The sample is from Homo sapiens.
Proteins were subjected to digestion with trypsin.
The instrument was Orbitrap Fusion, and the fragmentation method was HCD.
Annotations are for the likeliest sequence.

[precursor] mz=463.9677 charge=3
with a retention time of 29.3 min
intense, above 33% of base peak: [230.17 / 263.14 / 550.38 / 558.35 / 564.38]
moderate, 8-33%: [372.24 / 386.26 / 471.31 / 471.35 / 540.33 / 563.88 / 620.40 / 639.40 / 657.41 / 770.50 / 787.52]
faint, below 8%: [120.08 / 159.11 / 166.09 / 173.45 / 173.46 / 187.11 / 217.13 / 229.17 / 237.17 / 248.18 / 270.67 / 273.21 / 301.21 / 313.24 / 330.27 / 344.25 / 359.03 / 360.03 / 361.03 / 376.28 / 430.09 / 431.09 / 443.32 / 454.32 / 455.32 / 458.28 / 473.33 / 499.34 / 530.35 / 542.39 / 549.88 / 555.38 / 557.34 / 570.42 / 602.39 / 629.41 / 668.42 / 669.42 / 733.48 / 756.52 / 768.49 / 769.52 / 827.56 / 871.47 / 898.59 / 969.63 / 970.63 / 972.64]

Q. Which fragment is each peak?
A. 120.08: immonium F, 159.11: int(VS-CO), 166.09: y1, 187.11: int(VS), 230.17: whole tag, 263.14: y2, 273.21: a1, 301.21: b1, 344.25: a2, 372.24: b2, 443.32: a3, 455.32: int(K(+229.16)P), 471.31: b3, 471.35: int(LK(+229.16)), 530.35: a4, 540.33: b4-H2O, 555.38: b7-H2O(2+), 558.35: b4, 564.38: b7(2+), 570.42: int(VLK(+229.16)), 602.39: y3-H2O, 620.40: y3, 639.40: b5-H2O, 657.41: b5, 733.48: y4, 770.50: b6

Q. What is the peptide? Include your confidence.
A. (+229.16)-AAVSVLK(+229.16)PF 0.99

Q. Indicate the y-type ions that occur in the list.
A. y1, y2, y3 and y4.

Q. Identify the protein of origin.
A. Leucine-rich repeat-containing protein 37A (LRRC37A, A6NMS7), residues 1243 to 1251 (shared; other genes: 2).

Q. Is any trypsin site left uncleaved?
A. Zero missed sites.

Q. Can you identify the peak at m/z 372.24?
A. That peak, m/z 372.24, is b2: the first 2 residues (AA), charge 1+.